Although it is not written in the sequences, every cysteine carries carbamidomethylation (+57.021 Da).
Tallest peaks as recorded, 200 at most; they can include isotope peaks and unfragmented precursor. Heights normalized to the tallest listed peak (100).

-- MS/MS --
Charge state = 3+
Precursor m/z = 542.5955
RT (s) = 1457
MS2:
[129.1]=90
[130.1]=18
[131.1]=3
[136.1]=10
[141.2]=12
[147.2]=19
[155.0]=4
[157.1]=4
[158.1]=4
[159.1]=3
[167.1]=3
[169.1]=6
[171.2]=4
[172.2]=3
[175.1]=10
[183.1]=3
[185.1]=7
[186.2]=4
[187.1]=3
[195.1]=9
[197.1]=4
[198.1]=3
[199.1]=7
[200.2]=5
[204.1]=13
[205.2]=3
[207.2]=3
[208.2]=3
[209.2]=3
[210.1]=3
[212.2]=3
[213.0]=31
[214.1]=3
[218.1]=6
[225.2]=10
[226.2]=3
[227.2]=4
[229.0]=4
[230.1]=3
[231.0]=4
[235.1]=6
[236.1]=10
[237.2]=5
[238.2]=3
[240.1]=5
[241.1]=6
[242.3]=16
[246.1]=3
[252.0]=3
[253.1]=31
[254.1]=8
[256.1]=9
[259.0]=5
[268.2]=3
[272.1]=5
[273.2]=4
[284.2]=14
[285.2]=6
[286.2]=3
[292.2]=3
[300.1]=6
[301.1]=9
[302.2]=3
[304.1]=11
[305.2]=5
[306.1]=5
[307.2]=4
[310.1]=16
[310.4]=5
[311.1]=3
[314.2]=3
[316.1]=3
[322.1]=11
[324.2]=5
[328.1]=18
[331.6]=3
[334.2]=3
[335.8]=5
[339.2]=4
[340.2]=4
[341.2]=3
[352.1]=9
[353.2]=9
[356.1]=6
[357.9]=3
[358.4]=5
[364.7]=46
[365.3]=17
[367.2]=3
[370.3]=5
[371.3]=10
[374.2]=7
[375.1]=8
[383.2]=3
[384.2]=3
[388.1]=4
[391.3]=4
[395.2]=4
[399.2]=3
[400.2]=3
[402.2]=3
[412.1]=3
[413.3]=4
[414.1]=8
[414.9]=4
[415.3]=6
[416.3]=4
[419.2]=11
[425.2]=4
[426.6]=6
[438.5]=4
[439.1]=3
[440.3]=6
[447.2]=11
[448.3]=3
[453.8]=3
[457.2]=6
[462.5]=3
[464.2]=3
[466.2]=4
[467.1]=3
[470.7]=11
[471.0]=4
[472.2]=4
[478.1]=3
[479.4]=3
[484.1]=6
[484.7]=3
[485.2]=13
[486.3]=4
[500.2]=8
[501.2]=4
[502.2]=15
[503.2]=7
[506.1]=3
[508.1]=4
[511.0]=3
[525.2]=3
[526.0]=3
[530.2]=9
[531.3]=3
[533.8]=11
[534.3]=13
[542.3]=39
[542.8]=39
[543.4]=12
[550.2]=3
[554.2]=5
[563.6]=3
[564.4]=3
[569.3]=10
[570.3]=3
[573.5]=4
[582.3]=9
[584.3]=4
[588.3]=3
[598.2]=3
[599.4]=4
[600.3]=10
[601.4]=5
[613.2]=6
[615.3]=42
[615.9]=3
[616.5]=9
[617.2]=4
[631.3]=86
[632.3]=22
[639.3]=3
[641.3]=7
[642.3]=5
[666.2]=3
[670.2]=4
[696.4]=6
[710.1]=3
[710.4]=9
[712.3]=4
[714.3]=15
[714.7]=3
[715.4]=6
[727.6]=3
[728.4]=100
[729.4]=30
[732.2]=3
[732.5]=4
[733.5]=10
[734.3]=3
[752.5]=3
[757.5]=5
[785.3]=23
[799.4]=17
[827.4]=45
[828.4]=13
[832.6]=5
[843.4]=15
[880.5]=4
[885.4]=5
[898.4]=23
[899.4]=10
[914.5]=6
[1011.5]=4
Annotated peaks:
mz,ion
147.2,y1 +K
310.1,y2 +Y
447.2,y3 +H
534.3,y4 +S
631.3,y5 +P
728.4,y6 +P
364.7,y6 2+
799.4,y7 +A
914.5,y8 +D
1011.5,y9 +P
242.3,b2 +IK
371.3,b3 +E
500.2,b4 +E
615.3,b5 +D
712.3,b6 +P
827.4,b7 +D
898.4,b8 +A
129.1,y1-H2O
710.4,y6-H2O
225.2,b2-NH3
136.1,immonium Y
448.3,y3 M+1
632.3,y5 M+1
729.4,y6 M+1
828.4,b7 M+1
899.4,b8 M+1
What it could be:
1. IKEEDPDAPPSHYK [99%]
Monoisotopic mass: 1624.7733 Da; Matched intensity: 38%; Backbone bonds with an ion: 12 of 13; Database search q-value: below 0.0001; Protein: Uncharacterized protein (AB1Y20_010413, A0AB34IRW5); Position in protein: 23-36; Measured neutral mass: 1624.765 Da; Order taken from the database: I1-K2

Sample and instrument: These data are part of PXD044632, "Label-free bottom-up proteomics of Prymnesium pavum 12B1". Biological source: Prymnesium parvum. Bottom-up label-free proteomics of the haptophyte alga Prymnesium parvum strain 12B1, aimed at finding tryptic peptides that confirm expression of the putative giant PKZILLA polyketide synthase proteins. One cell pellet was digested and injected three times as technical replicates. Conditions of this sample: strain: 12B1; material: lyophilized cell pellet; extract: tryptic peptides (urea/SDS lysate). Protease for the digest: trypsin. The peptide ions were fragmented by HCD; the mass spectrometer was Orbitrap Fusion. MS2 resolution: low (0.5 m/z tolerance).